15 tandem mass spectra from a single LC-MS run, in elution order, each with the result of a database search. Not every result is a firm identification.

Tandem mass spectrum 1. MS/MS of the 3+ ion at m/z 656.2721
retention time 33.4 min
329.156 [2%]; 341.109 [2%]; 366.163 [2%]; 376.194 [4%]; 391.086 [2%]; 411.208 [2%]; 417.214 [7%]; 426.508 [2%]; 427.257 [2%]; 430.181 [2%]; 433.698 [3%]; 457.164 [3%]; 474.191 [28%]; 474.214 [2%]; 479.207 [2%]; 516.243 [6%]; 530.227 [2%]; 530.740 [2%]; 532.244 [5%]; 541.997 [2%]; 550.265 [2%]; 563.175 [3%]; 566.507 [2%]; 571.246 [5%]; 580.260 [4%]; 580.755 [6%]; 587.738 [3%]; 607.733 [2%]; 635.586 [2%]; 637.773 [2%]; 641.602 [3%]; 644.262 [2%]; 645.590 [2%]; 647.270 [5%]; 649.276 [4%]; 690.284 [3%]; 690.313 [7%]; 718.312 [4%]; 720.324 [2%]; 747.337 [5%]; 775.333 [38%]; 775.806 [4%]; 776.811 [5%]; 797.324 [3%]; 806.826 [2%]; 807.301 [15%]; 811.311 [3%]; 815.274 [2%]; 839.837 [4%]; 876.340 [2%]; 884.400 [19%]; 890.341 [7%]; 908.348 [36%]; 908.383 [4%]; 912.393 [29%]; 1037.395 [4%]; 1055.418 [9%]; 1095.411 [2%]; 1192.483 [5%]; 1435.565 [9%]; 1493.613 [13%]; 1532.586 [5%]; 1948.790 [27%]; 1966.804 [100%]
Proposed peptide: SRDDPFGHFTC(+57.02)DDAGNR
ID confidence: confident
Fragment matches: 329.156 -> y3-NH3 | 417.214 -> y4 | 457.164 -> b4-NH3 | 474.191 -> b4 | 530.227 -> b9++ | 532.244 -> y5 | 571.246 -> b5 | 580.755 -> b10++ | 587.738 -> y10-H2O++ | 647.270 -> y6 | 690.313 -> a6 | 718.312 -> b6 | 747.337 -> a7 | 775.333 -> b7 | 775.806 -> b13++ | 807.301 -> y7 | 811.311 -> b14++ | 839.837 -> b15++ | 884.400 -> a8 | 890.341 -> y8-H2O | 908.348 -> y8 | 912.393 -> b8 | 1037.395 -> y9-H2O | 1055.418 -> y9 | 1192.483 -> y10 | 1435.565 -> b12 | 1493.613 -> y13 | 1532.586 -> b13-H2O | 1966.804 -> parent

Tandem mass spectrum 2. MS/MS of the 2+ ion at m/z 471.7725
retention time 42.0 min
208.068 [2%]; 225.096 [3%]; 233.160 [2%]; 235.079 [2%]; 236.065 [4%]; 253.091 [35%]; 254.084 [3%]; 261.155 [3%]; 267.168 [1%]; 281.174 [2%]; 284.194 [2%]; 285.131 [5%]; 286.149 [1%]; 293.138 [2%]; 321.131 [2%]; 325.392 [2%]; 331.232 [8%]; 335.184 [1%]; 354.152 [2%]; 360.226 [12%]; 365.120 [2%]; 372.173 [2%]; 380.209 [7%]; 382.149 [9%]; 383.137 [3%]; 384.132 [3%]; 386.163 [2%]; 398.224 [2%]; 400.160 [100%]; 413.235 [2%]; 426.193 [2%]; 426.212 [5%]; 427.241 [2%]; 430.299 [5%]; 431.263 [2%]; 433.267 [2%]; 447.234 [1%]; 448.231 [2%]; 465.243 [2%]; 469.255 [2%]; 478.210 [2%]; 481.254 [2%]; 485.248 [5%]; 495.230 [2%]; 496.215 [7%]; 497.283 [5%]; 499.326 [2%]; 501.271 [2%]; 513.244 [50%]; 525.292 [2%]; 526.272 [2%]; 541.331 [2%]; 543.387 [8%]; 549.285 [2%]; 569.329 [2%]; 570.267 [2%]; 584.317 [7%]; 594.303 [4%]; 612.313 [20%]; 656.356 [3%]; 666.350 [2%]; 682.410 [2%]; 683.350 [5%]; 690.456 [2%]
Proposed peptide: DHFLVALK
ID confidence: confident
Fragment matches: 225.096 -> a2 | 235.079 -> b2-H2O | 253.091 -> b2 | 284.194 -> internal-LVA | 331.232 -> y3 | 360.226 -> internal-FLV | 372.173 -> a3 | 382.149 -> b3-H2O | 400.160 -> b3 | 430.299 -> y4 | 431.263 -> internal-FLVA | 485.248 -> a4 | 495.230 -> b4-H2O | 497.283 -> internal-HFLV | 513.244 -> b4 | 543.387 -> y5 | 584.317 -> a5 | 594.303 -> b5-H2O | 612.313 -> b5 | 683.350 -> b6 | 690.456 -> y6

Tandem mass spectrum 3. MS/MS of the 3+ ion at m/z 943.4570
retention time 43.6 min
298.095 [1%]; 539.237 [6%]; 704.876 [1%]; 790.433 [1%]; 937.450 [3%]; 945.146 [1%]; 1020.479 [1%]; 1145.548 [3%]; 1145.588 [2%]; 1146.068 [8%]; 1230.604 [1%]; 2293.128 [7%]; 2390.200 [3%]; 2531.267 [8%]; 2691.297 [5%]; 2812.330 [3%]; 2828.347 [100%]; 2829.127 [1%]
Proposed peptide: HC(+57.02)AAVPSC(+57.02)SAEHLRPIHDIAAEATSK
ID confidence: possible
Fragment matches: 298.095 -> b2 | 539.237 -> b5 | 704.876 -> y13++ | 790.433 -> y8 | 937.450 -> parent-H2O+++ | 1145.548 -> y21++ | 1230.604 -> y23++ | 2531.267 -> y24 | 2691.297 -> y25 | 2828.347 -> parent

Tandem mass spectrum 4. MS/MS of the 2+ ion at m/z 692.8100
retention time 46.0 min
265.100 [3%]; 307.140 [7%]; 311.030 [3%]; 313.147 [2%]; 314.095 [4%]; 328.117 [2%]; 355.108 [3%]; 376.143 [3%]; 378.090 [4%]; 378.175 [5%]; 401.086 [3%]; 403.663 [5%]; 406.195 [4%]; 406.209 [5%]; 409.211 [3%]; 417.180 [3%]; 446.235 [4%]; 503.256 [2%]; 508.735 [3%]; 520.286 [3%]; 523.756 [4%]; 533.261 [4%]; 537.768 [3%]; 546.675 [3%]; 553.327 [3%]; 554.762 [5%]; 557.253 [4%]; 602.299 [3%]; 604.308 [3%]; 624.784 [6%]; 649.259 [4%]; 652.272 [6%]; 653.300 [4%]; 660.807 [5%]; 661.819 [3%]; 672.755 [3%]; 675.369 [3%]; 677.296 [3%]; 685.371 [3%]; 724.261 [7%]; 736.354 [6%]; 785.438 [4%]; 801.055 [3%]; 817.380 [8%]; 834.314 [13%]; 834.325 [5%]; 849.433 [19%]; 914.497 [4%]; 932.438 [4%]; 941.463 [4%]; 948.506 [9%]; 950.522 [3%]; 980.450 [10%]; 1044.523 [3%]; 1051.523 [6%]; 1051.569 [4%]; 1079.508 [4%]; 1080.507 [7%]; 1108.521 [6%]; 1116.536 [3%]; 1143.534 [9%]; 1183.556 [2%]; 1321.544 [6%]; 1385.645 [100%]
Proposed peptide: M(+15.99)EC(+57.02)VLM(+15.99)DDVIK
ID confidence: probable
Fragment matches: 554.762 -> y9++ | 649.259 -> b5 | 660.807 -> parent-CH4SO++ | 736.354 -> y6 | 785.438 -> y7-CH4SO | 849.433 -> y7 | 948.506 -> y8 | 1044.523 -> y9-CH4SO | 1108.521 -> y9

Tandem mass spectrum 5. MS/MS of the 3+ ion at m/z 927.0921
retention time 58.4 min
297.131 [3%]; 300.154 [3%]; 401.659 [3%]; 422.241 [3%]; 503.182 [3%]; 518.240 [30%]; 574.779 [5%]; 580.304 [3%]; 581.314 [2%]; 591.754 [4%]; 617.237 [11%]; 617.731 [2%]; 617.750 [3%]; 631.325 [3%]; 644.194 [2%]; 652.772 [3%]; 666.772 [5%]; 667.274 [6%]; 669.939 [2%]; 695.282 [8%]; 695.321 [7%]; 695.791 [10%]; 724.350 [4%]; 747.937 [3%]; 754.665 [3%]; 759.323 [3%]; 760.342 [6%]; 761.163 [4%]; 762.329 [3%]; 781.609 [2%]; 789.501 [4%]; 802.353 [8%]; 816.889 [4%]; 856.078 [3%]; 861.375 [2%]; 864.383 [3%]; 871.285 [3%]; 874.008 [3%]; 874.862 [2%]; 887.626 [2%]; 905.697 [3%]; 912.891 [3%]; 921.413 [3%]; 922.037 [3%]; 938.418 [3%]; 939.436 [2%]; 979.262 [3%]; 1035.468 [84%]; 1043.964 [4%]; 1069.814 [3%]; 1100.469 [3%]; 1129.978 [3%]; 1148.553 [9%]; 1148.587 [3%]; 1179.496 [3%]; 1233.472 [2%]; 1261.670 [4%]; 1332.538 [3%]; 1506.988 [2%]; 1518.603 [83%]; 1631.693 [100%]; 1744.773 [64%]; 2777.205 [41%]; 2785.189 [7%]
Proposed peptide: NDQEHHEDVEVGELLPNEDGTFQK
ID confidence: probable
Fragment matches: 300.154 -> internal-GEL | 422.241 -> y3 | 503.182 -> b8++ | 518.240 -> y9++ | 574.779 -> y10++ | 580.304 -> y5 | 617.237 -> b10++ | 631.325 -> y11++ | 666.772 -> b11++ | 667.274 -> b11++ iso1 | 695.282 -> b12++ | 724.350 -> y13++ | 864.383 -> b15-NH3++ | 912.891 -> b16-NH3++ | 921.413 -> b16++ | 938.418 -> y8 | 1035.468 -> y9 | 1100.469 -> b19++ | 1148.553 -> y10 | 1179.496 -> b21++ | 1233.472 -> b10 | 1332.538 -> b11 | 1518.603 -> b13 | 1631.693 -> b14 | 1744.773 -> b15

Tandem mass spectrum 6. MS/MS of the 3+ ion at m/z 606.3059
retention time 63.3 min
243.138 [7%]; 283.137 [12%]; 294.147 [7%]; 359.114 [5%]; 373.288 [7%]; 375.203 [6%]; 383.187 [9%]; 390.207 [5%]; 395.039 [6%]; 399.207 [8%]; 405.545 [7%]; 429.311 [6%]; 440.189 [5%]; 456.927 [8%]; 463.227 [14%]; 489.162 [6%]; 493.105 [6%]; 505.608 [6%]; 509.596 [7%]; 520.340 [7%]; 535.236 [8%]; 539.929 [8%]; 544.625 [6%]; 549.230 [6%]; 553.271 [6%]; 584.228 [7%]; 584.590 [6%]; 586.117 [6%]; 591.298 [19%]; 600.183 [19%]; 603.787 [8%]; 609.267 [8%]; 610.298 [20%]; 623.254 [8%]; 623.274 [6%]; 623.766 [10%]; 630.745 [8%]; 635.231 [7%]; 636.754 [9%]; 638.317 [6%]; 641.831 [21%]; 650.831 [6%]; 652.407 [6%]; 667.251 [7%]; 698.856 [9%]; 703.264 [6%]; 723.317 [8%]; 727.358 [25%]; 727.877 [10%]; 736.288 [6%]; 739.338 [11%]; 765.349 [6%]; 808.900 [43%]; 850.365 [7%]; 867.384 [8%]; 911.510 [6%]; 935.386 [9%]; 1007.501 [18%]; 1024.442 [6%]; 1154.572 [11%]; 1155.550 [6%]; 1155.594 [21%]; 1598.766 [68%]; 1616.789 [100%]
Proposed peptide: SIYGNKFEDENFILK
ID confidence: confident
Fragment matches: 373.288 -> y3 | 375.203 -> internal-NFI | 463.227 -> internal-YGNK | 520.340 -> y4 | 641.831 -> y10++ | 698.856 -> y11++ | 727.358 -> y12++ | 808.900 -> y13++ | 1007.501 -> y8 | 1154.572 -> y9 | 1598.766 -> y13-H2O | 1616.789 -> y13

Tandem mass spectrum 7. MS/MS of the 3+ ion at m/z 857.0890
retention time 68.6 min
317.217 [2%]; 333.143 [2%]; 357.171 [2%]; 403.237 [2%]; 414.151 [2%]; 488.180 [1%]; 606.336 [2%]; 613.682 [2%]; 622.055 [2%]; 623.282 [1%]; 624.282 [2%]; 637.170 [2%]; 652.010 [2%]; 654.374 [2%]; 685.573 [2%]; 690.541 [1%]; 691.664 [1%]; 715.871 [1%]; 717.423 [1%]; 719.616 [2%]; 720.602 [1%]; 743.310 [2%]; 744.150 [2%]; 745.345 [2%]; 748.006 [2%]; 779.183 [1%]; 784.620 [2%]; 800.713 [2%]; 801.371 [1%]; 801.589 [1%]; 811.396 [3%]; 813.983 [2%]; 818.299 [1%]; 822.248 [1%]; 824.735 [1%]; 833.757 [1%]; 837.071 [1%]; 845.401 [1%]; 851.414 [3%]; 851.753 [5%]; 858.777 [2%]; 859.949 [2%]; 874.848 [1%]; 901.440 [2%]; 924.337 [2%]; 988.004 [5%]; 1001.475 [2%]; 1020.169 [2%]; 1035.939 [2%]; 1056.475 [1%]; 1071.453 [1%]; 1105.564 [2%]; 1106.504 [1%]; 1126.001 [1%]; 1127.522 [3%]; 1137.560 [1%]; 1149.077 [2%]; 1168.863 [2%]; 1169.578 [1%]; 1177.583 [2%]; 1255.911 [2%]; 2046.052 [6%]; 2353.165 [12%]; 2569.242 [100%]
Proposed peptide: TDGSYAAWTHRPSSTWLTAYVAK
ID confidence: possible
Fragment matches: 317.217 -> y3 | 851.414 -> parent-NH3+++ | 851.753 -> parent-NH3+++ iso1 | 988.004 -> y17++ | 1001.475 -> b18-NH3++ | 2046.052 -> y18 | 2353.165 -> y21 | 2569.242 -> parent

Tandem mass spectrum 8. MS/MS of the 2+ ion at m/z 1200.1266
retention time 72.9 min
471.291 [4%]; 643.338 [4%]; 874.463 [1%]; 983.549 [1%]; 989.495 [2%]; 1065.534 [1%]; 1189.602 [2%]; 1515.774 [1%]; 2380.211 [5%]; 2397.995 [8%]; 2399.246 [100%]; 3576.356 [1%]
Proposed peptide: IGVVQYSGANAQEVVQLGDPNIK
ID confidence: probable
Fragment matches: 471.291 -> y4 | 643.338 -> y6 | 983.549 -> y9 | 989.495 -> b10 | 1065.534 -> y20++ | 1515.774 -> b15 | 2399.246 -> parent

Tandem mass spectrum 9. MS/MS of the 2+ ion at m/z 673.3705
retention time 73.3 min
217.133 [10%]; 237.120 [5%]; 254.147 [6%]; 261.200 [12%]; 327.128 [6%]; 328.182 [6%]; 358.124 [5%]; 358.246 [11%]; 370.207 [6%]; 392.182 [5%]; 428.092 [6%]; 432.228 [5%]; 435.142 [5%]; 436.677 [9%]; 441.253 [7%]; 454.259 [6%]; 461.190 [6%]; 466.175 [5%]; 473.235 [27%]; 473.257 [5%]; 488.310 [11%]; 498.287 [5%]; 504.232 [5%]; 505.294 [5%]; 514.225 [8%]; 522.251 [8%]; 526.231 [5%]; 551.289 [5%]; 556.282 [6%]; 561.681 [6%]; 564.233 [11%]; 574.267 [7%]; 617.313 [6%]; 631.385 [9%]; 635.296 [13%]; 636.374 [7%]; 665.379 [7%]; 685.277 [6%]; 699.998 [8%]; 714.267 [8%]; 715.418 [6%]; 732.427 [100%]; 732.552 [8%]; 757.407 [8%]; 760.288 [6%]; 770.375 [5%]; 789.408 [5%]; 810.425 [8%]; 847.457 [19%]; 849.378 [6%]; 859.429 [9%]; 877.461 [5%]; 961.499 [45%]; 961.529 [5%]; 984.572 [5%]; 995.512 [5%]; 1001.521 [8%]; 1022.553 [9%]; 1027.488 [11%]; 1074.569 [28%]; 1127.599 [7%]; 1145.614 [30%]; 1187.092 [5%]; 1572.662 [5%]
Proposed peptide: VTAINDPFIDLK
ID confidence: confident
Fragment matches: 254.147 -> b3-H2O | 327.128 -> internal-NDP | 488.310 -> y4 | 732.427 -> y6 | 847.457 -> y7 | 961.499 -> y8 | 1074.569 -> y9 | 1127.599 -> y10-H2O | 1145.614 -> y10

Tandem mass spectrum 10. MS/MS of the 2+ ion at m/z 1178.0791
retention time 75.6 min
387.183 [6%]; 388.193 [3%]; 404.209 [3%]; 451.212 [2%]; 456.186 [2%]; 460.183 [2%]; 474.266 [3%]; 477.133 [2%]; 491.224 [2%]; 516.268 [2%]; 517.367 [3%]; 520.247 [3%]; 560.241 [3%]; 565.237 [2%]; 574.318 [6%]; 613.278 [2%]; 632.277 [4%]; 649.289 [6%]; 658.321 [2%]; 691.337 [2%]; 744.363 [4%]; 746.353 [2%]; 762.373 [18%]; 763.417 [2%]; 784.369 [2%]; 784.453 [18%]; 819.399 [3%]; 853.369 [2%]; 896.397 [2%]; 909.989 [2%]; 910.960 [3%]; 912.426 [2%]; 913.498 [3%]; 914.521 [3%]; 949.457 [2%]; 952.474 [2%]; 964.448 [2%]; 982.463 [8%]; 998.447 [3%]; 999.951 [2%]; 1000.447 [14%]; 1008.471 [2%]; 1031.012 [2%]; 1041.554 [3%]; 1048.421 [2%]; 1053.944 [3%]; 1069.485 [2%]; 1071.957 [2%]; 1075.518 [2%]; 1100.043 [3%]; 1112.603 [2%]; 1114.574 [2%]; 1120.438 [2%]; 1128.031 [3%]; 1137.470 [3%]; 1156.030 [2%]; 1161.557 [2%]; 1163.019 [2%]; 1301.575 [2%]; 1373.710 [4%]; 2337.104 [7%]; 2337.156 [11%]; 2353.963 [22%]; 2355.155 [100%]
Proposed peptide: ASQFQSLGYGGFAQEPLGLQEK
ID confidence: probable
Fragment matches: 387.183 -> y3-NH3 | 404.209 -> y3 | 491.224 -> internal-SQFQ | 574.318 -> y5 | 632.277 -> b6-NH3 | 649.289 -> b6 | 744.363 -> b7-H2O | 762.373 -> b7 | 784.453 -> y7 | 819.399 -> b8 | 913.498 -> y8 | 952.474 -> y18-H2O++ | 964.448 -> b9-H2O | 982.463 -> b9 | 1041.554 -> y9 | 1112.603 -> y10 | 1373.710 -> y13 | 2355.155 -> parent

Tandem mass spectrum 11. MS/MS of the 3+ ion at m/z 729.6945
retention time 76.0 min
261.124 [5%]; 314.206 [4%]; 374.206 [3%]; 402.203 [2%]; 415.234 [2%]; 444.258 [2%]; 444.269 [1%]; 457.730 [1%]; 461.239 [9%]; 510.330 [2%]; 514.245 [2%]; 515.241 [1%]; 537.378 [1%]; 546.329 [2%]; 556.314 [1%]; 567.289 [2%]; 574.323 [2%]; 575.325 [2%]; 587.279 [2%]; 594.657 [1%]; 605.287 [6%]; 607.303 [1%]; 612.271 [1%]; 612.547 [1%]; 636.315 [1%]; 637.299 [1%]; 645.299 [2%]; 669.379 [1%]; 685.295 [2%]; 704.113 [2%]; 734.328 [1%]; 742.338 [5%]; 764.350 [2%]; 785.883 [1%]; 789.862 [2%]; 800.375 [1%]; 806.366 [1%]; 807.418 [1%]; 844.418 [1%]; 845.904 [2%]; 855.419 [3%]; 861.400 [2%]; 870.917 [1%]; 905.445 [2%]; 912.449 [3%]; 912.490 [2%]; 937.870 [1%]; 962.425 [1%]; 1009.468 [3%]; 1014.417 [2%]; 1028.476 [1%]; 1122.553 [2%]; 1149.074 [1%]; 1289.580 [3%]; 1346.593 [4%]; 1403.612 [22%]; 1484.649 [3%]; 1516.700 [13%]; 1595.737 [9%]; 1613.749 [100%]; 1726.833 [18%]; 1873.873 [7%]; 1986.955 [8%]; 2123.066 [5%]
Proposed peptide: SIIM(+15.99)LPIGGFDDGLHSQNEK
ID confidence: confident
Fragment matches: 261.124 -> internal-IM(+15.99) | 314.206 -> b3 | 461.239 -> b4 | 510.330 -> b5-CH4SO | 514.245 -> y9++ | 546.329 -> a5 | 556.314 -> b5-H2O | 574.323 -> b5 | 587.279 -> y5-H2O | 605.287 -> y5 | 742.338 -> y6 | 855.419 -> y7 | 912.449 -> y8 | 1009.468 -> y9-H2O | 1289.580 -> y11 | 1346.593 -> y12 | 1403.612 -> y13 | 1516.700 -> y14 | 1595.737 -> y15-H2O | 1613.749 -> y15 | 1726.833 -> y16 | 1873.873 -> y17 | 1986.955 -> y18

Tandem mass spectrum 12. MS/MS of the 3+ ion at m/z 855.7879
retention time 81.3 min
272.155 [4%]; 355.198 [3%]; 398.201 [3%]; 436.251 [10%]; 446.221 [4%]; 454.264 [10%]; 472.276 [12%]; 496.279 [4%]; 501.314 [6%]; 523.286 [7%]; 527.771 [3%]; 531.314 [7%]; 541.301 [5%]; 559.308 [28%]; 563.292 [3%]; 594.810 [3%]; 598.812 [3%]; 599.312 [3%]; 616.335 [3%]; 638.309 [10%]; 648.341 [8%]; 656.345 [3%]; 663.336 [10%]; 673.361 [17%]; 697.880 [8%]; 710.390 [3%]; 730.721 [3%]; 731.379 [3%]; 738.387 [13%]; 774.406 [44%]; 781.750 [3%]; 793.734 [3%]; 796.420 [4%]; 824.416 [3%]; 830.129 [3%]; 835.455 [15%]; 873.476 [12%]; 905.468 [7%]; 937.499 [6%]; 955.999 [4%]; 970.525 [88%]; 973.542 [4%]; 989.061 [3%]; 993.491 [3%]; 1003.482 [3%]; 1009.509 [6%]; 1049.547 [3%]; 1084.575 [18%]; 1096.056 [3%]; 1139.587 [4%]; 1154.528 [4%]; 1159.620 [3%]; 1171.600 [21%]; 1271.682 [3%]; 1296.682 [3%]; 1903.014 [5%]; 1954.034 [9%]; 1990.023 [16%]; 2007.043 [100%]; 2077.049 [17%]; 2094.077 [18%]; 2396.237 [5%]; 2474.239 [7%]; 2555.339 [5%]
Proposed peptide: AVTSLSPPTDLNVVSNPVTGDLNVR
ID confidence: probable
Fragment matches: 355.198 -> internal-PVTG | 398.201 -> internal-VSNP | 454.264 -> b5-H2O | 472.276 -> b5 | 501.314 -> y4 | 531.314 -> a6 | 541.301 -> b6-H2O | 559.308 -> b6 | 599.312 -> y5-NH3 | 616.335 -> y5 | 638.309 -> internal-PPTDLN | 673.361 -> y6 | 774.406 -> y7 | 873.476 -> y8 | 970.525 -> y9 | 1084.575 -> y10 | 1171.600 -> y11 | 1990.023 -> y19-NH3 | 2007.043 -> y19 | 2077.049 -> y20-NH3 | 2094.077 -> y20

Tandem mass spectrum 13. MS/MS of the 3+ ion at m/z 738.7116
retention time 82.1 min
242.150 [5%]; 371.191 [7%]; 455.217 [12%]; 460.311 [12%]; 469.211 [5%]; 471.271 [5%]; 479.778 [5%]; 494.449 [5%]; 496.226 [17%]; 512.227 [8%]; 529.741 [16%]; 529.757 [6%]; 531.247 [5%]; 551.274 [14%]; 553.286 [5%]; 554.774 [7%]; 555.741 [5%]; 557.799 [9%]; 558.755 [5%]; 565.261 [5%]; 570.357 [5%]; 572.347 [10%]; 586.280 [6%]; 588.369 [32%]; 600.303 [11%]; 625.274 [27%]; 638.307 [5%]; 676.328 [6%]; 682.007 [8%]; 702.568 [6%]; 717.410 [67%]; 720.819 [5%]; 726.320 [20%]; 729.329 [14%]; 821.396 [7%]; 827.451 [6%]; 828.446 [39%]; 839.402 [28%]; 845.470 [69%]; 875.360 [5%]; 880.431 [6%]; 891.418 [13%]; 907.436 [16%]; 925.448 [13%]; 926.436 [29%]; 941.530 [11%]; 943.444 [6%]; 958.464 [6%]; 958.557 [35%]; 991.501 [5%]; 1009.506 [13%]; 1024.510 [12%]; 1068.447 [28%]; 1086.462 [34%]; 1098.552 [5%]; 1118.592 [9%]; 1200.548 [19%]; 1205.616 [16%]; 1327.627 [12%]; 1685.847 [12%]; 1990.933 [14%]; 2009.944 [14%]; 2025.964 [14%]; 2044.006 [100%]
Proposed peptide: GLPNFHETLSC(+57.02)LQEQLTVK
ID confidence: confident
Fragment matches: 242.150 -> internal-LQ | 371.191 -> internal-LQE | 460.311 -> y4 | 471.271 -> y8-NH3++ | 479.778 -> y8++ | 496.226 -> internal-PNFH | 570.357 -> y5-H2O | 588.369 -> y5 | 625.274 -> internal-PNFHE | 676.328 -> b12-H2O++ | 682.007 -> y17+++ | 717.410 -> y6 | 726.320 -> internal-PNFHET | 828.446 -> y7-NH3 | 845.470 -> y7 | 925.448 -> b16-H2O++ | 941.530 -> y8-NH3 | 958.557 -> y8 | 991.501 -> b9-H2O | 1009.506 -> b9 | 1118.592 -> y9 | 1205.616 -> y10 | 1685.847 -> y14 | 2044.006 -> y17

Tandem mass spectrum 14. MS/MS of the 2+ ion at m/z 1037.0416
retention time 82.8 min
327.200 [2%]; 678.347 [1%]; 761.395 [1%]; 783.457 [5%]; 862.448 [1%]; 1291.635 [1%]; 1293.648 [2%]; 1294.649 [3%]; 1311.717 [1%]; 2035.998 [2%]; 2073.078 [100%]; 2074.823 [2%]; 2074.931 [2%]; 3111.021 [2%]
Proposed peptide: NVLIC(+57.02)YVSGFHPPDITIK
ID confidence: possible
Fragment matches: 327.200 -> b3 | 783.457 -> y7 | 862.448 -> b7 | 2073.078 -> parent

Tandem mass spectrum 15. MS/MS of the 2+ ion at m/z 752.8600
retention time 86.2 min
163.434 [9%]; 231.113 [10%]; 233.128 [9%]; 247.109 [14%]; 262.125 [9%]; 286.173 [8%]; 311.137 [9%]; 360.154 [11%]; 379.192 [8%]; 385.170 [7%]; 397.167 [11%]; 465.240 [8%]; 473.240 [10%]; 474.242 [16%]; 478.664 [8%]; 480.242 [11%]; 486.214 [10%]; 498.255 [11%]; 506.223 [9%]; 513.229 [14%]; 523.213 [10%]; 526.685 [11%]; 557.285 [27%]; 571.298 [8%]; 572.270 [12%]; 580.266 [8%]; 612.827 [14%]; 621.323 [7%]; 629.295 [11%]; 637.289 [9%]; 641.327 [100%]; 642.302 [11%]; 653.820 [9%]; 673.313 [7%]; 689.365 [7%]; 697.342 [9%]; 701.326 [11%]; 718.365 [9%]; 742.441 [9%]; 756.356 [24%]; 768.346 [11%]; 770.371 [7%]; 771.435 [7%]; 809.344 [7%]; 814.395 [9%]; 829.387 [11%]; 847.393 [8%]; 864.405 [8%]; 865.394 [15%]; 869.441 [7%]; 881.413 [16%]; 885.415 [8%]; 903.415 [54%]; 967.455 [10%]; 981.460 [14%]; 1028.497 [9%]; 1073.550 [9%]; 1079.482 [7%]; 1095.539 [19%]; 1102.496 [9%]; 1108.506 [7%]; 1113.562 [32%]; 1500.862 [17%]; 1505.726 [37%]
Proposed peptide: YPMPIFDPFYSK
ID confidence: probable
Fragment matches: 233.128 -> a2 | 360.154 -> internal-FDP | 379.192 -> y3-H2O | 473.240 -> internal-PIFD | 557.285 -> y9++ | 641.327 -> y5 | 756.356 -> y6 | 864.405 -> b7 | 885.415 -> y7-H2O | 903.415 -> y7 | 1095.539 -> y9-H2O | 1108.506 -> b9 | 1113.562 -> y9

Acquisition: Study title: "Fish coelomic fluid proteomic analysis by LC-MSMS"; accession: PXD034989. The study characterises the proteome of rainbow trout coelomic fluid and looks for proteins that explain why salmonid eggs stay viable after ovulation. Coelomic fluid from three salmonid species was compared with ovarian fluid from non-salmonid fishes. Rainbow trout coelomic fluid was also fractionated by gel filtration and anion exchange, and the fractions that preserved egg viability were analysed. Enzymatic digestion was performed using trypsin. The spectra were recorded on timsTOF Pro.